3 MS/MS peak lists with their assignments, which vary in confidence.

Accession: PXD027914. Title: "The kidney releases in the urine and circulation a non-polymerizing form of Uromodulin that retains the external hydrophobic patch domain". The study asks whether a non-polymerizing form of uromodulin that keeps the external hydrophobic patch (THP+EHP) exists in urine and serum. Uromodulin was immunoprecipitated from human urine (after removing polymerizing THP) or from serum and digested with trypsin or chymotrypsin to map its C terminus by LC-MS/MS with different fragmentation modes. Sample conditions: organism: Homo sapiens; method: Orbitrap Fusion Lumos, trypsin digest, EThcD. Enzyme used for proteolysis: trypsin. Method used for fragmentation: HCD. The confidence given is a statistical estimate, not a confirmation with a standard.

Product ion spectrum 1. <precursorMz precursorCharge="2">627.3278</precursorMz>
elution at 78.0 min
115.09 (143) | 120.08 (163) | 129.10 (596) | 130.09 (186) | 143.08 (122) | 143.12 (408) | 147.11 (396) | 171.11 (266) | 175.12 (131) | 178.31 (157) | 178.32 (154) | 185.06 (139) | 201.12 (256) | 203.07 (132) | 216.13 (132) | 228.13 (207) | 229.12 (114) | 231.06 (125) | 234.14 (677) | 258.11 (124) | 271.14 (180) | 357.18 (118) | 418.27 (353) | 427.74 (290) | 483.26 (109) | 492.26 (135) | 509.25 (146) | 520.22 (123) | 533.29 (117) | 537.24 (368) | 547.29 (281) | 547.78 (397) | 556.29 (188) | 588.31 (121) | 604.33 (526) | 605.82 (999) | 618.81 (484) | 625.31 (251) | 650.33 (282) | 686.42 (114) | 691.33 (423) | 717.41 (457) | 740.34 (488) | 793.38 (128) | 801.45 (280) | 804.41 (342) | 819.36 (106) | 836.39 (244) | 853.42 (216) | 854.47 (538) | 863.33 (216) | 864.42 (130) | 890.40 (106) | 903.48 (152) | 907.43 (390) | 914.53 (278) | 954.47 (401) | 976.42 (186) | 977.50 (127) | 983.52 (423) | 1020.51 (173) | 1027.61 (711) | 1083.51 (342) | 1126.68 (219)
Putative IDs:
1. (carb)-VQEHIADALSK (45%)
2. (carb)-VQEHIADAISK (45%)
Matched peaks (top candidate): 115.09 is a1 | 129.10 is y1-H2O | 130.09 is y1-NH3 | 143.08 is b1 | 147.11 is y1 | 201.12 is int(LS) | 216.13 is y2-H2O | 234.14 is y2 | 258.11 is int(QE) | 271.14 is b2 | 418.27 is y4 | 427.74 is y8^2 | 483.26 is y9-H2O^2 | 492.26 is y9^2 | 509.25 is a4 | 520.22 is b4-NH3 | 533.29 is y5 | 537.24 is b4 | 547.29 is y10-H2O^2 | 547.78 is y10-NH3^2 | 556.29 is y10^2 | 604.33 is y6 | 618.81 is prec-NH3^2 | 650.33 is b5 | 717.41 is y7 | 819.36 is b7-NH3 | 836.39 is b7 | 854.47 is y8 | 890.40 is b8-NH3 | 907.43 is b8 | 983.52 is y9 | 1020.51 is b9

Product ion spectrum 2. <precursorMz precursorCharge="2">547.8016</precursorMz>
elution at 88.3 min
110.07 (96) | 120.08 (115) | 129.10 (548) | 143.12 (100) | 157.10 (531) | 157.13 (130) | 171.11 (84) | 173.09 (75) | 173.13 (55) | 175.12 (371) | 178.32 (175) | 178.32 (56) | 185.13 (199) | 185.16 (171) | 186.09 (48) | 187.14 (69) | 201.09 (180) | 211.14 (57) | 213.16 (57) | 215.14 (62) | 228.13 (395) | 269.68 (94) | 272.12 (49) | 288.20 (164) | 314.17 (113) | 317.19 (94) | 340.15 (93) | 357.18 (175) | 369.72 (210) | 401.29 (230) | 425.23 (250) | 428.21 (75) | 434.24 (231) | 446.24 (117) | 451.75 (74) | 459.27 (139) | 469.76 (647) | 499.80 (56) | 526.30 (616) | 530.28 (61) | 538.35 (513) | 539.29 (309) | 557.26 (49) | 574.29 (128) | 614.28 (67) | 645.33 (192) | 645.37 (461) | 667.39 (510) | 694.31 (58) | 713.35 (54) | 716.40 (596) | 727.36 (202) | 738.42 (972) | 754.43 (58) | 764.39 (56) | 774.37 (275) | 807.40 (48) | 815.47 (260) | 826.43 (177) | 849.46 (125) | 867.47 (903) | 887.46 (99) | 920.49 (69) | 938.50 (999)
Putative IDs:
1. (carb)-LAEAEHLLR (45%)
2. (carb)-LAEAEHLIR (45%)
Matched peaks (top candidate): 110.07 is immonium H | 129.10 is a1 | 157.10 is b1 | 173.09 is int(AE-CO) | 175.12 is y1 | 201.09 is int(AE) | 228.13 is b2 | 269.68 is y4^2 | 272.12 is int(AEA) | 288.20 is y2 | 357.18 is b3 | 369.72 is y6^2 | 401.29 is y3 | 425.23 is y7-H2O^2 | 428.21 is b4 | 434.24 is y7^2 | 469.76 is y8^2 | 538.35 is y4 | 539.29 is prec-NH3^2 | 667.39 is y5 | 694.31 is b6 | 738.42 is y6 | 807.40 is b7 | 849.46 is y7-H2O | 867.47 is y7 | 920.49 is b8 | 938.50 is y8

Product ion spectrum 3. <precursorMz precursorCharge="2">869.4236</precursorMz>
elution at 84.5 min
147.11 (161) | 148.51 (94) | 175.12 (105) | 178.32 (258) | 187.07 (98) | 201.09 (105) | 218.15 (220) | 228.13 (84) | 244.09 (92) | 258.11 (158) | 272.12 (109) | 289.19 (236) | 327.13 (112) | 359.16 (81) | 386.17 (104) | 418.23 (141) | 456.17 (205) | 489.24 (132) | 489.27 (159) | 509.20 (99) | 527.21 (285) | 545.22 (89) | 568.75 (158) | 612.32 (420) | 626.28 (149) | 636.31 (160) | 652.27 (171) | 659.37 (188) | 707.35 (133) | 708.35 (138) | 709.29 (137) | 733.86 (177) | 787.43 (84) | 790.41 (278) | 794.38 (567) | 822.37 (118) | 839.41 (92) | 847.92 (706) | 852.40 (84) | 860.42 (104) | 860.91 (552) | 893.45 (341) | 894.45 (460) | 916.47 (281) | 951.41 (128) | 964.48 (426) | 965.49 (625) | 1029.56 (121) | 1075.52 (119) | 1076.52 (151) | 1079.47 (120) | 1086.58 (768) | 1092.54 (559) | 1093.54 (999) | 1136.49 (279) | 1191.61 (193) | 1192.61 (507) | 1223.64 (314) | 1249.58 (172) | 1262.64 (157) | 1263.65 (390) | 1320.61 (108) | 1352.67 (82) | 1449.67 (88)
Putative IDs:
1. (carb)-DINEHGIEQGLAEAAK (35%)
Matched peaks: 147.11 is y1 | 201.09 is int(AE) | 218.15 is y2 | 228.13 is int(IN) | 244.09 is int(NE) | 258.11 is int(EQ) | 272.12 is b2 | 289.19 is y3 | 386.17 is b3 | 418.23 is y4 | 489.27 is y5 | 568.75 is b10^2 | 612.32 is y12^2 | 652.27 is b5 | 659.37 is y7 | 709.29 is b6 | 733.86 is y14^2 | 787.43 is y8 | 790.41 is y15^2 | 794.38 is a7 | 822.37 is b7 | 860.42 is prec-H2O^2 | 860.91 is prec-NH3^2 | 916.47 is y9 | 951.41 is b8 | 1029.56 is y10 | 1079.47 is b9 | 1086.58 is y11 | 1136.49 is b10 | 1223.64 is y12 | 1249.58 is b11 | 1320.61 is b12 | 1352.67 is y13